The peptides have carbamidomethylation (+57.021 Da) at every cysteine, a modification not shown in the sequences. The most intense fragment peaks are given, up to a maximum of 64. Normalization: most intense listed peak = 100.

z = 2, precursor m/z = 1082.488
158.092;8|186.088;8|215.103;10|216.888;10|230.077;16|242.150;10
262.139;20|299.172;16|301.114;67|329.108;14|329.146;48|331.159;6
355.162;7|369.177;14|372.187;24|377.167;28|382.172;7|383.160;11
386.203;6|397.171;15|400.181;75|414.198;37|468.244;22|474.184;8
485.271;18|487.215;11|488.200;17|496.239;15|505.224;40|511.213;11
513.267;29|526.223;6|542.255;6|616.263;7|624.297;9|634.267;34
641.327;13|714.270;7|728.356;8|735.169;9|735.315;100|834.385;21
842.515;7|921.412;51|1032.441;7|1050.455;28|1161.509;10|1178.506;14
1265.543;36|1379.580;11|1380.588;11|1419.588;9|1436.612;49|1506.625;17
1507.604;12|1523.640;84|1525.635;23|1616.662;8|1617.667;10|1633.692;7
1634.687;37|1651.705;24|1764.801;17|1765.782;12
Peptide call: VDNALQSGNSQESVTEQDS[Formyl]K
Confidence: 90%
Formula: C85H138N26O40
Calculated monoisotopic mass: 2162.9564 Da
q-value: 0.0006
Order not shown by the fragments: V1-D2, S19-K20
Fragment matches: 158.09 = int NA-CO | 186.09 = int NA | 215.10 = b(2) | 230.08 = int DN | 242.15 = int LQ | 262.14 = y(2) | 299.17 = int NAL | 301.11 = int DNA | 329.15 = b(3) | 372.19 = a(4) | 377.17 = y(3) | 382.17 = b(4)-H2O | 383.16 = b(4)-NH3 | 386.20 = int LQSG | 400.18 = b(4) | 414.20 = int DNAL | 474.18 = int TEQD | 485.27 = a(5) | 487.22 = y(4)-H2O | 488.20 = y(4)-NH3 | 496.24 = b(5)-NH3 | 505.22 = y(4) | 513.27 = b(5) | 616.26 = y(5)-H2O | 624.30 = b(6)-NH3 | 634.27 = y(5) | 641.33 = b(6) | 728.36 = b(7) | 735.32 = y(6) | 834.39 = y(7) | 921.41 = y(8) | 1032.44 = y(9)-H2O | 1050.46 = y(9) | 1178.51 = y(10) | 1265.54 = y(11) | 1379.58 = y(12) | 1380.59 = y(12) isotope | 1419.59 = y(13)-NH3 | 1436.61 = y(13) | 1506.63 = y(14)-NH3 | 1523.64 = y(14) | 1633.69 = y(15)-H2O | 1634.69 = y(15)-NH3 | 1651.71 = y(15) | 1764.80 = y(16)

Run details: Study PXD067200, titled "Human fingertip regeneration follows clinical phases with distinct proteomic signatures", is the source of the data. The sample under study is from Homo sapiens. Recorded for this sample: material: wound fluid; clinical group: fingertip amputation wound; treatment: silicone finger cap. The protein sample was treated with trypsin for digestion. Instrument used: Q Exactive HF.